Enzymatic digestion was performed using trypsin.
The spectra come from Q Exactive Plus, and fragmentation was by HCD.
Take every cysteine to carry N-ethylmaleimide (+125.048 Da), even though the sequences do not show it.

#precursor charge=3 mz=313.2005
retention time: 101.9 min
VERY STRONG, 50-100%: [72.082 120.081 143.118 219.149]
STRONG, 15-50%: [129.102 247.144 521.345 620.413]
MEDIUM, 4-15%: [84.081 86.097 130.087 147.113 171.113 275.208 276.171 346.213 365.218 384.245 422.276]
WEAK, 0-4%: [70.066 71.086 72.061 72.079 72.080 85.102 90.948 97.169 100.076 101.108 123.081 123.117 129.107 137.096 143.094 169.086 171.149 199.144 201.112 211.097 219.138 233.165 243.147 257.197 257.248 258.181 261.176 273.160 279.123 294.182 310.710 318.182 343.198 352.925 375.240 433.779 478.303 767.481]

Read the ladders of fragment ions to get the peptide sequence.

The neutral mass is 936.580 Da for the 3+ precursor at m/z 313.2005.

y-ion ladder, read starting at the C-terminus, from H2O plus a proton (19.018):
y1 147.113: +128.095 = K
y2 275.208: +128.095 = K
y3 422.276: +147.068 = F
y4 521.345: +99.069 = V
y5 620.413: +99.068 = V
y6 767.481: +147.068 = F
End of the y ladder to MH+: 170.11 = a gap that could be A + V, or G + L/I

b series, read from the N-terminus, beginning at a proton (1.007):
b2 171.113: +170.106 = a gap that could be A + V, or G + L/I
b3 318.182: +147.069 = F

From these steps alone: <gap 170.106>FVVFKK.

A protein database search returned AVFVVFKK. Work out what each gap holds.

AV accounts for the 170.106 gap (calc. 170.106).
The whole peptide comes to 936.580 Da, against 936.580 measured.

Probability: 0.99
Ion assignments: 72.082 [V immonium], 84.081 [K-NH3 immonium], 101.108 [K immonium], 120.081 [F immonium], 129.102 [y1-H2O], 130.087 [y1-NH3], 143.118 [a2], 147.113 [y1], 171.113 [b2], 171.149 [internal VV-CO], 199.144 [internal VV], 219.149 [internal VF-CO], 247.144 [internal VF], 257.197 [y2-H2O], 258.181 [y2-NH3], 261.176 [y4^2], 275.208 [y2], 276.171 [internal FK], 310.710 [y5^2], 318.182 [b3], 346.213 [internal VFV], 375.240 [internal VFK], 384.245 [y6^2], 422.276 [y3], 433.779 [y7^2], 521.345 [y4], 620.413 [y5], 767.481 [y6]